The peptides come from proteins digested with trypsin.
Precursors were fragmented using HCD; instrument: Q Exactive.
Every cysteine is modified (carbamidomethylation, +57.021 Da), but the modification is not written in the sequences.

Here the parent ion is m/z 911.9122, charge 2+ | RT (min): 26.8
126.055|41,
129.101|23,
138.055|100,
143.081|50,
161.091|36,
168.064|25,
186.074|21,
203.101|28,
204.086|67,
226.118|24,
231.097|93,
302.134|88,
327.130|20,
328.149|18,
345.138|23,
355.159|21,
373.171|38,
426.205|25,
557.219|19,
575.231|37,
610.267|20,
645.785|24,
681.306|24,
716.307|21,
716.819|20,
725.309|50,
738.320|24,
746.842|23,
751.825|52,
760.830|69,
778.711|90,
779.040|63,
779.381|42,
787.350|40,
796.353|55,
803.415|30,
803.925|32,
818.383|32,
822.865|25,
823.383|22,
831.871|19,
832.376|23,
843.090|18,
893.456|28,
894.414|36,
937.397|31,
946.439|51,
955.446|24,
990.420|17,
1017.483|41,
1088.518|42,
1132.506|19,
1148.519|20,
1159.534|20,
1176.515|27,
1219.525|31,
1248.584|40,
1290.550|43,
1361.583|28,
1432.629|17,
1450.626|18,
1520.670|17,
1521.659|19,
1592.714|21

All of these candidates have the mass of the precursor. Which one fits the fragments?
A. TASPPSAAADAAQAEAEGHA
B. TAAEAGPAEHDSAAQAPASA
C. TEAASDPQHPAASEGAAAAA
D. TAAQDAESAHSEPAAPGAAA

Chosen: C (TEAASDPQHPAASEGAAAAA). The b and y ions that match come to 0 for A, 1 for B, 14 for C and 3 for D.

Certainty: 99%
Fragment matches: 161.091: y2 +AA; 1248.584: y14; 1592.714: y18; 231.097: b2 +TE; 302.134: b3 +A; 373.171: b4 +A; 575.231: b6 +SD; 937.397: b9 +PQH; 1176.515: b12 +PAA; 725.309: b15^2 +SEG; 1520.670: b16 +A; 760.830: b16^2; 796.353: b17^2 +A; 831.871: b18^2 +A; 143.081: y2-H2O; 1432.629: y16-H2O; 716.819: y16-H2O^2; 355.159: b4-H2O; 557.219: b6-H2O; 716.307: b15-H2O^2; 751.825: b16-H2O^2; 787.350: b17-H2O^2; 822.865: b18-H2O^2; 203.101: a2; 345.138: int. AASD; 832.376: b18^2 iso1